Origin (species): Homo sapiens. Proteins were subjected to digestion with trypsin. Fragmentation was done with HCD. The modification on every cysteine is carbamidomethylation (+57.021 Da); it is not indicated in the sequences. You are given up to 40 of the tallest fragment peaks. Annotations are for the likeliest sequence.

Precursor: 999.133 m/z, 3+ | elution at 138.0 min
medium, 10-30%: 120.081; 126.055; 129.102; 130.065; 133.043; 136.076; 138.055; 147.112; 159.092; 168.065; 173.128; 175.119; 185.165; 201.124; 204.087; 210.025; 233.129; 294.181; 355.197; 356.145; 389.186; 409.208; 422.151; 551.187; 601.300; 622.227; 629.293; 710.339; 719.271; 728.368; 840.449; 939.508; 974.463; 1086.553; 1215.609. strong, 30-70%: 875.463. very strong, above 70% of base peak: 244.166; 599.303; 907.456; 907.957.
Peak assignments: 907.957 (y16^2+ iso1) | 599.303 (y5) | 907.456 (y16^2+) | 244.166 (y2) | 136.076 (Y immonium) | 409.208 (internal PPVD) | 120.081 (F immonium) | 356.145 (internal PEE) | 355.197 (y3-H2O) | 133.043 (a1) | 840.449 (y7) | 129.102 (y1-H2O) | 710.339 (y6-NH3) | 173.128 (internal IS-CO) | 147.112 (y1) | 939.508 (y8) | 294.181 (internal VPP) | 622.227 (b5) | 1086.553 (y9) | 629.293 (internal PPVDGY) | 201.124 (internal IS) | 551.187 (b4) | 422.151 (b3)
Possible identities:
1) CFNEATCISVPPVDGYVM[+15.9949]VLQPEEPK 90%
Modified residues: oxidation on M18
Chemical formula: C131H203N31O43S3
Calculated monoisotopic mass: 2994.3813 Da
Share of listed intensity explained: 71%
Backbone bonds with an ion: 10 of 25
Protein match: Calsyntenin-1 (CLSTN1, O94985)
Protein positions: 629-654
Organism: Homo sapiens